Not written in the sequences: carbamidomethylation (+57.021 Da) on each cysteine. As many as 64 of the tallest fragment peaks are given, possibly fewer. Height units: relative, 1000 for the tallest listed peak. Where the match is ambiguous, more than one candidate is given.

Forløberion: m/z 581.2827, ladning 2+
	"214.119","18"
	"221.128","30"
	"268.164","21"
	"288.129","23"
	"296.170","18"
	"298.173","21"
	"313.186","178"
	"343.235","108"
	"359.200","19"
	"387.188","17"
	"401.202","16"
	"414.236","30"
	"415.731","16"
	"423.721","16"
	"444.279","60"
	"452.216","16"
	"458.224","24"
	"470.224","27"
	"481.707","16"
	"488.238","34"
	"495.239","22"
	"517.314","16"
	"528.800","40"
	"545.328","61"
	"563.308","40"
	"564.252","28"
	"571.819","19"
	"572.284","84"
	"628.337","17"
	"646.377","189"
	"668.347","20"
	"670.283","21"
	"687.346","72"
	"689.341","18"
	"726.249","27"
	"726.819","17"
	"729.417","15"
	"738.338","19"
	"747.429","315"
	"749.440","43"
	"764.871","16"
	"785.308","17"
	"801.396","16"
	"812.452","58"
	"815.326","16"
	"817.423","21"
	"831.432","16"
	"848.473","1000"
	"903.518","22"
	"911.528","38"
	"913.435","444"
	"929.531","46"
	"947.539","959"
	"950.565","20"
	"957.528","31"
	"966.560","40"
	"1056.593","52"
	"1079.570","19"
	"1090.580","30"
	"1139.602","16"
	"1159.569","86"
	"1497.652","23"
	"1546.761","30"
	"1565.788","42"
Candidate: TFPEENAPTR
Reliability: 60%
Also possible: something else, probability 40%
Observed mass: 1160.551 Da
Fragment annotation: a2 221.128, precursor-H2O^2 572.284, y6 687.346, y8 913.435
Likely also present: NVVTTTTTPVK, 2+, precursor 580.83. Ions: b2 214.119, b3 313.186, y3 343.235, b4 414.236, y4 444.279, y5 545.328, y6 646.377, y7 747.429, y8 848.473, y9 947.539

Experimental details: Origin (species): Flavobacterium johnsoniae. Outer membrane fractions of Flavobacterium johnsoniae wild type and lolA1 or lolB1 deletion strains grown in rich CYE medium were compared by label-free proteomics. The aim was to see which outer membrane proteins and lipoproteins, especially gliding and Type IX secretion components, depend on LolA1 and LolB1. The digesting enzyme was trypsin. Data acquired on timsTOF Pro.